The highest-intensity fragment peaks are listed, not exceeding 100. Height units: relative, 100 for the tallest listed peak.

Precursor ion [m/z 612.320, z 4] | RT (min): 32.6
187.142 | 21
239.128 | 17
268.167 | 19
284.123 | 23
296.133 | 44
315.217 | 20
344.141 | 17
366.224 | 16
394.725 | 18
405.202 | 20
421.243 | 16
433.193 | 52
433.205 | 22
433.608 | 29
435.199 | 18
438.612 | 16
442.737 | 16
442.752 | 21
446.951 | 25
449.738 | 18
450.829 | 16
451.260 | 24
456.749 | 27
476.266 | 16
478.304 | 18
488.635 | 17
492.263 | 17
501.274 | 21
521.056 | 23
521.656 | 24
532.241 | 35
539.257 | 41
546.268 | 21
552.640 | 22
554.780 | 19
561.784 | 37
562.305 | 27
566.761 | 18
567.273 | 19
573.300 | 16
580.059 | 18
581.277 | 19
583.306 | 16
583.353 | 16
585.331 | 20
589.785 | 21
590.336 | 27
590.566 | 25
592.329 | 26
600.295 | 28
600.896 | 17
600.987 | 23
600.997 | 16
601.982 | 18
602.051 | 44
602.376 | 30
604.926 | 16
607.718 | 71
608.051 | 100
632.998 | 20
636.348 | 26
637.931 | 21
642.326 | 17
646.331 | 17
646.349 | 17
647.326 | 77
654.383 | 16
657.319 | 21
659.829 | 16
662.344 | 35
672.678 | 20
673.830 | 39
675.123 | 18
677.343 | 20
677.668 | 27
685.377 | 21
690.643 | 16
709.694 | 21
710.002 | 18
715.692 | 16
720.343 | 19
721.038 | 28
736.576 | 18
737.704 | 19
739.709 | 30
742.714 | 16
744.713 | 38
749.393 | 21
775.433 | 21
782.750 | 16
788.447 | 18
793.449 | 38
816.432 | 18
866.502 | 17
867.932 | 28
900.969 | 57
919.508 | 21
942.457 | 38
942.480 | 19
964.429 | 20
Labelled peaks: b_6 647.326 | ASHH internal 433.193 | ASH internal 296.133 | b_10²⁺ 539.257 | b_13²⁺ 673.830 | y_21³⁺ 744.713 | y_7 793.449 | PADFT internal 532.241 | y_20³⁺ 721.038 | PAD internal 284.123 | y_13²⁺ 685.377 | a_2 187.142 | b_11²⁺ 589.785 | y_9²⁺ 501.274 | y_7-H2O 775.433 | b_3-H2O 268.167 | y_4 478.304 | y_15²⁺ 816.432 | b_5-H2O 492.263 | y_18³⁺ 646.331 | PAVHA internal 476.266
Peptide: TLASHHPADFTPAVHASLDKFLA (tentative, 50%) or TLASHHPADFTPAVHASLDKFIA (tentative, 50%)
Mass alone cannot separate the I and L versions.

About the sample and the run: Biological source: Mus musculus. Conditions of this sample: material: cerebellum; extract: endogenous peptide extract. These peptides were analyzed without prior protease digestion. Mass spectrometer used: timsTOF HT.